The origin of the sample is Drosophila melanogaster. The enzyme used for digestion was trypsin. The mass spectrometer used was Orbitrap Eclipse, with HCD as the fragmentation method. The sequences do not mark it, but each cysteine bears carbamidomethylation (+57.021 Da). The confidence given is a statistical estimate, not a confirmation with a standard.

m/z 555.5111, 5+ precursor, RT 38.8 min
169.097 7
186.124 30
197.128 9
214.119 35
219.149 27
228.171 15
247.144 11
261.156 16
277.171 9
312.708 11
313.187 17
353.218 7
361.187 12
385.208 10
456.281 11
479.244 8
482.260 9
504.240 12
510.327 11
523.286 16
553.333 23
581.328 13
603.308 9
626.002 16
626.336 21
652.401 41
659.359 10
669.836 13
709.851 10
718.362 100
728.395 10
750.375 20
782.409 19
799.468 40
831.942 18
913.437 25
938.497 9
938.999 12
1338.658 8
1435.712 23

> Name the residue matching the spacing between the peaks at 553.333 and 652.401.
The spacing of 99.068 matches valine (V), whose residue mass is 99.068.

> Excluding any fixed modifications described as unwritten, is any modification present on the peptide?
None to report.

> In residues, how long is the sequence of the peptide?
The peptide is 24 residues long.

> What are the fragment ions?
261.156 is y2; 504.240 is y4; 603.308 is y5; 750.375 is y6; 913.437 is y7; 1338.658 is y11; 669.836 is y11++; 1435.712 is y12; 718.362 is y12++; 479.244 is y12+++; 782.409 is y13++; 831.942 is y14++; 938.497 is y16++; 626.002 is y16+++; 228.171 is b2; 456.281 is b4; 553.333 is b5; 277.171 is b5++; 652.401 is b6; 799.468 is b7; 709.851 is y12-NH3++; 169.097 is int(PA); 186.124 is int(VN-CO); 197.128 is int(PV); 214.119 is int(VN); 219.149 is int(VF-CO); 247.144 is int(VF); 313.187 is int(VNV); 361.187 is int(FVN); 523.286 is int(PPAEK); 626.336 is y16+++ 13C; 938.999 is y16++ 13C

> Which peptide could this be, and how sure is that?
VKVEPVFVNVVKPPAEKYFVNENK (confidence 0.99)

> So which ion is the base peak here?
m/z 718.362 corresponds to y12++, i.e. the last 12 residues (PPAEKYFVNENK), charge 2+.

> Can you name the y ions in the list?
y2, y4, y5, y6, y7, y11, y12, y13, y14 and y16.

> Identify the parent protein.
Chorion protein S38 (Cp38, P07183), residues 172 to 195 (not unique: other genes encoding it, 1).